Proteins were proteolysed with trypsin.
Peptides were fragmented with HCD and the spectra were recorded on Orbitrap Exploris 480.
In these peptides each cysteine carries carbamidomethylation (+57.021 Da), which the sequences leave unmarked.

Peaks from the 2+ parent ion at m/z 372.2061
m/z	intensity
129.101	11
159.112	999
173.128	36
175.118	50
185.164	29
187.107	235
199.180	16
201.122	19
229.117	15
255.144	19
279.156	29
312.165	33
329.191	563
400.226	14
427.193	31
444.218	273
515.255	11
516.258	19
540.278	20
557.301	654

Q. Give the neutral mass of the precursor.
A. 742.398 Da [(m/z − 1.00728) × 2].

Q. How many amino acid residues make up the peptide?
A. Its length is 7 residues.

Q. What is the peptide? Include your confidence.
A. SVIDGPR 99%

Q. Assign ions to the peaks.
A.
159.112,a2
557.301,y5
329.191,y3
444.218,y4
187.107,b2
175.118,y1
312.165,y3-NH3
427.193,y4-NH3
279.156,y5 2+
540.278,y5-NH3
201.122,internal-ID-CO
255.144,y2-NH3
229.117,internal-ID

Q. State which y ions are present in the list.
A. y1, y3, y4 and y5.